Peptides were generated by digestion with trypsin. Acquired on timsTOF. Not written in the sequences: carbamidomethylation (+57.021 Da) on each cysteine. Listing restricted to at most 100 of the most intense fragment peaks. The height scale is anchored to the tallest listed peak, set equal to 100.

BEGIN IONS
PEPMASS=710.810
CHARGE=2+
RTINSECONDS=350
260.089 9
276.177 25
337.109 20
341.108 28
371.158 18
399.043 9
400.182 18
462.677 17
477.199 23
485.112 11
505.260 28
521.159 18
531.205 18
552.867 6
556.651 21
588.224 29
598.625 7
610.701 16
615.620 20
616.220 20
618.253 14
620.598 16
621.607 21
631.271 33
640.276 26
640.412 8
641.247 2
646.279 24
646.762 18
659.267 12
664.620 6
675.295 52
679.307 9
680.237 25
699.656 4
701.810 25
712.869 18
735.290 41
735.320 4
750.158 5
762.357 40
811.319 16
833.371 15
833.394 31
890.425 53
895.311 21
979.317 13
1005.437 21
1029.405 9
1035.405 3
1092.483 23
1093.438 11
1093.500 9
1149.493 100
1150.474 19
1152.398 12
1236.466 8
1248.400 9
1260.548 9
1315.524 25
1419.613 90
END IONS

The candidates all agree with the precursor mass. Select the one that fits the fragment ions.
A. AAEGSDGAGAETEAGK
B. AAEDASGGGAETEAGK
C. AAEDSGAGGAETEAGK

The answer is AAEGSDGAGAETEAGK, option A.

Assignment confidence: 99%
Identified fragments:
  505.260 y5
  762.357 y8 +GAE
  833.394 y9 +A
  890.425 y10 +G
  1005.437 y11 +D
  1092.483 y12 +S
  1149.493 y13 +G
  675.295 y15++ +AE
  531.205 b6
  588.224 b7 +G
  659.267 b8 +A
  1260.548 y14-H2O
  631.271 y14-NH3++
  641.247 b8-H2O
  701.810 prec-H2O++
  260.089 internal GSD